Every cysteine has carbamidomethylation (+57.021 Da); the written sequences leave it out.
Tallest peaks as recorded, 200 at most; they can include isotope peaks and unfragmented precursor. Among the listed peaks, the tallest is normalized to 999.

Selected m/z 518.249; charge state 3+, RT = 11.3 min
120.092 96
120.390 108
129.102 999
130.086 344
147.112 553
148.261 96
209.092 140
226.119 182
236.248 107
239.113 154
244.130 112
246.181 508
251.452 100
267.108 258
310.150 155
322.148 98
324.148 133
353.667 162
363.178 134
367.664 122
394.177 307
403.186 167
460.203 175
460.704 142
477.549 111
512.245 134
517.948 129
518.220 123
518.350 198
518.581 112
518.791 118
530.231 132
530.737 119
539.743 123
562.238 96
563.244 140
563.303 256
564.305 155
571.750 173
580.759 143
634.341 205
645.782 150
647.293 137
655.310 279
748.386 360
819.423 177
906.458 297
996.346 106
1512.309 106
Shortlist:
1) DKHEHSANASTEVK: 99%
Mods: none | Molecular formula: C63H101N21O25 | Calculated monoisotopic mass: 1551.7277 Da | Backbone bonds with an ion: 8 of 13 | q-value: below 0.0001 | From protein: histone deacetylase (LOC113502044, A0A7E5WGG3) | Precursor neutral mass: 1551.725 Da
Identified fragments: y1 +K = 147.112, y2 +V = 246.181, y5 +STE = 563.303, y6 +A = 634.341, y7 +N = 748.386, y8 +A = 819.423, y9 +S = 906.458, y12²⁺ +HEH = 655.310, b2 +DK = 244.130, b5 +HEH = 647.293, b5²⁺ = 324.148, b6²⁺ +S = 367.664, b7²⁺ +A = 403.186, b8²⁺ +N = 460.203, y1-H2O = 129.102, y1-NH3 = 130.086, b2-H2O = 226.119, b3-H2O = 363.178, b7-H2O²⁺ = 394.177, b10-H2O²⁺ = 530.231, b11-H2O²⁺ = 580.759, parent-H2O³⁺ = 512.245, internal HE-CO = 239.113, internal HE = 267.108, b8²⁺ iso1 = 460.704, b10-H2O²⁺ iso1 = 530.737, y5 iso1 = 564.305

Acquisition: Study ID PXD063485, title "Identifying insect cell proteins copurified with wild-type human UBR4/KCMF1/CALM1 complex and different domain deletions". The sample originates from Trichoplusia ni. Complexes overexpressed in High Five cells, purified by HisTrap and size-exclusion chromatography; in-solution urea denaturation, DTT/IAA, digestion with trypsin, LysC or AspN (semi-specific N-terminal search); Orbitrap Exploris 480. The sample: strain: High Five cells; material: purified recombinant human UBR4/KCMF1/CALM1 complex with copurified insect proteins; extract: HisTrap affinity and size-exclusion purification. Digestion: trypsin. For these measurements the instrument was Orbitrap Exploris 480 and fragmentation was done by HCD.